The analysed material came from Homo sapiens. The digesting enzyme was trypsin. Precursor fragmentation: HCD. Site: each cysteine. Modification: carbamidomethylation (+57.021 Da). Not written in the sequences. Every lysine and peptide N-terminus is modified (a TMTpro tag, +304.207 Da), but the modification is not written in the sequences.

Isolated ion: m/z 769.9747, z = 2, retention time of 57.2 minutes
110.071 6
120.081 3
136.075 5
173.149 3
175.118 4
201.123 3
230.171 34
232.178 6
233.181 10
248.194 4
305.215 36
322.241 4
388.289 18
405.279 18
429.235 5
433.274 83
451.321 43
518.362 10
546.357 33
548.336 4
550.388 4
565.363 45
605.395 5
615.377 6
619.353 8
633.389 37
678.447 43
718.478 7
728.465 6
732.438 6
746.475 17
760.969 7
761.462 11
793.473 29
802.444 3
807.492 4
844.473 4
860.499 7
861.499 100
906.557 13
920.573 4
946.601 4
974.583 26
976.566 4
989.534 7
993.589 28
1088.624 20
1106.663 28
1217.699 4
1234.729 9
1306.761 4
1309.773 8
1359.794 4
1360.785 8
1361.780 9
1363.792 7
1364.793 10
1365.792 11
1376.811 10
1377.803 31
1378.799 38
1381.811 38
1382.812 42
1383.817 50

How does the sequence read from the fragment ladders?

The precursor at m/z 769.9747, charge 2+, has a neutral mass of 1537.935 Da.

y series read C-terminus first; origin at water plus a proton (19.018):
y1 451.321: +432.303 = K(+304.21)
y2 565.363: +114.042 = N
y3 678.447: +113.084 = L/I
y4 793.473: +115.026 = D
y5 906.557: +113.084 = L/I
y6 993.589: +87.032 = S
y7 1106.663: +113.074 = L/I
Subtract the last y ion from the whole peptide (MH+): 432.28 = Q with the terminal +304.21

We read the b series from the N-terminus, starting from a proton (1.007):
b1 433.274: +432.267 = Q with the terminal +304.21
b2 546.357: +113.083 = L/I
b3 633.389: +87.032 = S
b4 746.475: +113.086 = L/I
b5 861.499: +115.024 = D
b6 974.583: +113.084 = L/I
b7 1088.624: +114.041 = N
What remains between the final b ion and the whole peptide (MH+, less water)? 432.31 = K(+304.21)

The peptide comes out as QLSLDINK, calculated mass 1537.932 Da. The masses do not tell L from I, so that choice is not read from the ladders.

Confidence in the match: firm
Peaks accounted for:
mz,ion
201.123,int LS
305.215,tag ion
405.279,a1
429.235,int LSLD
433.274,b1
451.321,y1
518.362,a2
546.357,b2
548.336,y2-17
565.363,y2
605.395,a3
615.377,b3-18
633.389,b3
678.447,y3
718.478,a4
728.465,b4-18
746.475,b4
760.969,p-18^2+
761.462,p-17^2+
793.473,y4
844.473,b5-17
861.499,b5
906.557,y5
974.583,b6
976.566,y6-17
993.589,y6
1088.624,b7
1106.663,y7
Likely co-fragmented peptide: QWLQEVK, 2+, precursor 769.96. Ions: y2 550.388, b2 619.353, b3 732.438, y4 807.492, b4 860.499, y5 920.573, b5 989.534